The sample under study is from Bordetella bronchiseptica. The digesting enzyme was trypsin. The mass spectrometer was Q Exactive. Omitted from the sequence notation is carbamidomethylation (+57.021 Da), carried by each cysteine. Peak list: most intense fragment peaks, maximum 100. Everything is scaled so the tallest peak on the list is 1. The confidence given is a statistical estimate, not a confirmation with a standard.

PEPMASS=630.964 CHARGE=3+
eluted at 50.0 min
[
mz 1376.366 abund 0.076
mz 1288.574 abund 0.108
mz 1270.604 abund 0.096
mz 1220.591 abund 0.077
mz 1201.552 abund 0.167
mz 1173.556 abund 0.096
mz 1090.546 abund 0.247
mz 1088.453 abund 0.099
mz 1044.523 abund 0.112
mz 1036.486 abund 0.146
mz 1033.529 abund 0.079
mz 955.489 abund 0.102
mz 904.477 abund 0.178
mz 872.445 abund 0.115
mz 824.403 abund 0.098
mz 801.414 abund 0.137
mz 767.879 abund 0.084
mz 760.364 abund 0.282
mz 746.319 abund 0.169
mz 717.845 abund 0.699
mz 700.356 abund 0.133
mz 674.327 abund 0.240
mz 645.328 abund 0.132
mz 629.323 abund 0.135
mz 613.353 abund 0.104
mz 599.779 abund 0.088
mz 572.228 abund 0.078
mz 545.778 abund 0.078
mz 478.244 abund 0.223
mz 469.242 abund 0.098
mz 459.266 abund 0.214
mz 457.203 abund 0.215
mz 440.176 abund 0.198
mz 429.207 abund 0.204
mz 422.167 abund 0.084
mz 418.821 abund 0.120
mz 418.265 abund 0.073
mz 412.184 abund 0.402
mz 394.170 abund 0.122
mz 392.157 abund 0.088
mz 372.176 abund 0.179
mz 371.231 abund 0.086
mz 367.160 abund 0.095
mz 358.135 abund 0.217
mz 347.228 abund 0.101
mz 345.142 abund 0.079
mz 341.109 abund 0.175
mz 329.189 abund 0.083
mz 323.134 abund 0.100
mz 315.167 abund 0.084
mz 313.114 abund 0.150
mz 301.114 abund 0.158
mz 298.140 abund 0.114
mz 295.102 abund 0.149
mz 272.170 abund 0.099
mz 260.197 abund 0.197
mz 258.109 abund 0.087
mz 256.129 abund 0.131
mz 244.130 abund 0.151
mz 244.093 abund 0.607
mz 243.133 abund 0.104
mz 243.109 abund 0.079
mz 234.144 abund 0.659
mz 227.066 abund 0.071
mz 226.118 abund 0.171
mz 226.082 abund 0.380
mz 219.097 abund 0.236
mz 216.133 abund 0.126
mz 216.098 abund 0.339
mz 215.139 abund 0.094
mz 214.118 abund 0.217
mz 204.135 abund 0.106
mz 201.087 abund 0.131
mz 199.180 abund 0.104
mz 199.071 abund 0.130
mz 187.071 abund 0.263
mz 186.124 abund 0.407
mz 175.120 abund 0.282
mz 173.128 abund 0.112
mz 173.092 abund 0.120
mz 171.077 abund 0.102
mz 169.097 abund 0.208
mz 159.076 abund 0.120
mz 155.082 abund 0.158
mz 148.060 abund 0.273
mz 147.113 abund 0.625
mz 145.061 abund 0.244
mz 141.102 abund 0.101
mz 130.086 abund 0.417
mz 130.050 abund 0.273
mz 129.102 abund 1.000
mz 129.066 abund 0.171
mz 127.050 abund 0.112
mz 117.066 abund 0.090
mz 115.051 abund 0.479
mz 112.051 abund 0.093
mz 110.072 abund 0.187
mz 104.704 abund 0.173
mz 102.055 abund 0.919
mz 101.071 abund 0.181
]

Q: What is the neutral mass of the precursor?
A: Applying (m/z − 1.00728) × 3 yields 1889.870 Da.

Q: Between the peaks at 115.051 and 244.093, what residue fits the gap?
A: Here the gap is 129.042, a match for glutamate (E) with its residue mass of 129.043.

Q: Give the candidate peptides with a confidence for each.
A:
- GGENVSGAEGESNREALSK | very strong, 99%

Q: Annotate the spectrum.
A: imm(E) = 102.055, b2 = 115.051, y1-H2O = 129.102, y1-NH3 = 130.086, y1 = 147.113, a3 = 216.098, y2-H2O = 216.133, b3-H2O = 226.082, VSG-H2O internal = 226.118, y2 = 234.144, b3 = 244.093, VSG internal = 244.130, GAE internal = 258.109, GEN internal = 301.114, VSGA internal = 315.167, b4-NH3 = 341.109, SGAE internal = 345.142, y3 = 347.228, b4 = 358.135, y4 = 418.265, a5 = 429.207, b5-NH3 = 440.176, b5 = 457.203, y10^2 = 545.778, y13^2 = 674.327, y14^2 = 717.845, y16^2 = 824.403, y8 = 904.477, y9 = 1033.529, y10 = 1090.546

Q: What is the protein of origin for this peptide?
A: Chaperone protein ClpB (clpB, Q7WHB6), residues 144 to 162.

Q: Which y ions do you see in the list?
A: y1, y2, y3, y4, y8, y9, y10, y13, y14 and y16.

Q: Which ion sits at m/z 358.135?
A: The peak at m/z 358.135 belongs to b4, i.e. the first 4 residues (GGEN), charge 1+.